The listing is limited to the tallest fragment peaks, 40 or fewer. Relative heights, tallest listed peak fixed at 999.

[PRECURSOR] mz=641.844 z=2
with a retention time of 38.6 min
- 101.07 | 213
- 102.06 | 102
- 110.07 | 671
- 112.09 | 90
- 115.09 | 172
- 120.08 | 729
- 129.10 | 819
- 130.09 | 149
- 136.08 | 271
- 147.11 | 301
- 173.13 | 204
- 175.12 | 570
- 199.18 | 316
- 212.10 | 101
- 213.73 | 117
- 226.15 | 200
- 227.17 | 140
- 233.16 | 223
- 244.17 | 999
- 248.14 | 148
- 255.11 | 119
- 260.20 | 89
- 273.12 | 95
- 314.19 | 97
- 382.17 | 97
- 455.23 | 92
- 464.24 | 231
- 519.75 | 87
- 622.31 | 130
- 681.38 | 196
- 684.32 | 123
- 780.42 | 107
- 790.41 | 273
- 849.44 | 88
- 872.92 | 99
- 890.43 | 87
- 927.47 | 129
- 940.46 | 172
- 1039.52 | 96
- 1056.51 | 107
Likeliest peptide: LLEHSSLC[Carbamidomethyl]VPK (prob. 0.99)
Elemental formula: C56H95N15O17S
Backbone bonds with an ion: 7 of 10
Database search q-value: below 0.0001
Precursor neutral mass: 1281.673 Da
Residues the ladder does not order: S5-L7
Peak assignments: {"y2": 244.17, "y1-H2O": 129.10, "imm(H)": 110.07, "a2": 199.18, "y1": 147.11, "y7": 790.41, "y8^2": 464.24, "y2-H2O": 226.15, "b8": 940.46, "y1-NH3": 130.09, "b2": 227.17, "y8": 927.47, "y9": 1056.51, "b7": 780.42, "imm(E)": 102.06, "b9": 1039.52, "y8-H2O^2": 455.23, "y9-H2O^2": 519.75}

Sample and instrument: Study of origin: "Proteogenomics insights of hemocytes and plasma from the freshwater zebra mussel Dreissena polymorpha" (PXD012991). Sample from Dreissena polymorpha. Proteolysis: trypsin. The experiment used Q Exactive as its mass spectrometer.